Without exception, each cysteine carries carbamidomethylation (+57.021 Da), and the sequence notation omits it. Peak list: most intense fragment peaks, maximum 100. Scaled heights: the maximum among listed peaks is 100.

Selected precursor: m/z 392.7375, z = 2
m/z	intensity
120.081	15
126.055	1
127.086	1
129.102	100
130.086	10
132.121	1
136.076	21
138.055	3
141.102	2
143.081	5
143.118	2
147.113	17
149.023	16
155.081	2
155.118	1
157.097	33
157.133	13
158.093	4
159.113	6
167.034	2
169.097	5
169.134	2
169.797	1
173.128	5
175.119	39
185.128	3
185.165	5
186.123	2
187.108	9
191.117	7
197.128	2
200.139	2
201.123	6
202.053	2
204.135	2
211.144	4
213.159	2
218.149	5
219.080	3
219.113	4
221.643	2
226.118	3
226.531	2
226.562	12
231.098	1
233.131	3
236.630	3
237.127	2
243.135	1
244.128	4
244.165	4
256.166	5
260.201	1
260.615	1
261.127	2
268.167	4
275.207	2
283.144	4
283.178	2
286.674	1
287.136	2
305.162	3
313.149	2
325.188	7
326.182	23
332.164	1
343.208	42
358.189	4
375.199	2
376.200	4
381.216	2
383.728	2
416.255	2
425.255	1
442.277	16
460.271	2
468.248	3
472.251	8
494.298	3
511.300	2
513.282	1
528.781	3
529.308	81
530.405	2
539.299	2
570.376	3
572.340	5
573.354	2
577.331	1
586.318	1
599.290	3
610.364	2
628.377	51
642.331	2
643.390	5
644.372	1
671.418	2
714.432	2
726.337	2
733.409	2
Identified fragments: 175.119 is y1 +R, 343.208 is y3 +PA, 442.277 is y4 +V, 221.643 is y4(2+), 529.308 is y5 +S, 628.377 is y6 +V, 157.097 is b2 +GV, 256.166 is b3 +V, 158.093 is y1-17, 326.182 is y3-17, 425.255 is y4-17, 511.300 is y5-18, 325.188 is b4-18, 129.102 is a2, 383.728 is prec-18(2+), 141.102 is internal-PA-28, 159.113 is internal-VS-28, 169.097 is internal-PA, 169.134 is internal-VP-28, 187.108 is internal-VS, 197.128 is internal-VP, 268.167 is internal-VPA
Best match: GVVSVPAR
Probability correct: 98%
Mods: none; Precursor neutral mass: 783.460 Da; Peptide ends: one end was not made by the enzyme; Stretches of unproven order: G1-V2, P6-A7

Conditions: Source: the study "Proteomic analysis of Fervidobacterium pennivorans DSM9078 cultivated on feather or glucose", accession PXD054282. Sample species: Fervidobacterium pennivorans DSM 9078. Conditions of this sample: strain: DSM 9078; genome: CP003260. For digestion, trypsin was used. Instrument for these spectra: Orbitrap Exploris 480.